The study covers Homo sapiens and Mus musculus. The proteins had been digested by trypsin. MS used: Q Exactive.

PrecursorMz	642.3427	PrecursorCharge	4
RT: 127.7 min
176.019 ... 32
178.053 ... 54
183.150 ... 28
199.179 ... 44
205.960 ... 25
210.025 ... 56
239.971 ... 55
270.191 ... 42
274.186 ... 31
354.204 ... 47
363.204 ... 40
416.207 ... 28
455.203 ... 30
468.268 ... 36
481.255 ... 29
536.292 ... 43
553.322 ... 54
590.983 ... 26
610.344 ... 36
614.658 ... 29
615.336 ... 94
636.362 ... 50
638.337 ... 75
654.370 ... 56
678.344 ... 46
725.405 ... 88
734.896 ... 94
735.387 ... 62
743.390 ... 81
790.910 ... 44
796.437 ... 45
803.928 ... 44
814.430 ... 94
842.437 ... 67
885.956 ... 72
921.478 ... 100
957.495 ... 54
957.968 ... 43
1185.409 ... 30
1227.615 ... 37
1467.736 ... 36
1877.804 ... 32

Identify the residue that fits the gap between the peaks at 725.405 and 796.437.
The gap is 71.032, which matches alanine (A), residue mass 71.037.

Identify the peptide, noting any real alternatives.
RIPWTAASSQLKEHFAQFGHVR, confident, 99%

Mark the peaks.
270.191 b2, 274.186 y2, 354.204 b6-H2O++, 363.204 b6++, 468.268 y4, 481.255 y8++, 536.292 b4-NH3, 553.322 b4, 590.983 y15+++, 614.658 y16+++, 615.336 y5, 636.362 b5-H2O, 638.337 y17+++, 654.370 b5, 678.344 y11++, 725.405 b6, 734.896 b13++, 743.390 y6, 796.437 b7, 814.430 y7, 842.437 y14++, 885.956 y15++, 921.478 y16++, 1227.615 y10

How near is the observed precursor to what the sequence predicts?
Using the theoretical m/z of 642.3411, one obtains an error of +2.5 ppm.

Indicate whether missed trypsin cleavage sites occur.
Yes, 2: after R1 and K12.

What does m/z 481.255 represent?
Ion: y8++. m/z: 481.255. Corresponds to the last 8 residues (FAQFGHVR), charge 2+.